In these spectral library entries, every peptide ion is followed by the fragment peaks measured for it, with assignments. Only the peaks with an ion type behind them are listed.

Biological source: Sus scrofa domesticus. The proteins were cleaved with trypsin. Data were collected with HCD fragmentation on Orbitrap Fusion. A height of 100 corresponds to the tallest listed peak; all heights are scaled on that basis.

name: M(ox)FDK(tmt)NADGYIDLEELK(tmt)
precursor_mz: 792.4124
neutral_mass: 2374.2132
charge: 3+
peak_list:
  120.081: 12  # imm(F)
  136.076: 33  # imm(Y)
  230.170: 100  # intact tag
  267.116: 10  # a2+
  376.276: 87  # y1+
  384.201: 4  # b4++
  476.743: 6  # b6++
  489.360: 45  # y2+
  562.769: 4  # b8++
  587.335: 3  # internal-DK(tmt)N
  600.389: 7  # y3-H2O+
  618.401: 38  # y3+
  658.371: 9  # internal-DK(tmt)NA
  703.394: 5  # b4-CH4SO+
  729.432: 9  # y4-H2O+
  734.400: 4  # internal-FDK(tmt)N
  747.444: 43  # y4+
  817.437: 4  # b5-CH4SO+
  860.529: 15  # y5+
  957.549: 4  # y6-H2O+
  975.553: 31  # y6+
  1003.505: 6  # b7-CH4SO+
  1060.525: 4  # b8-CH4SO+
  1088.641: 8  # y7+
Assignment confidence: 0.99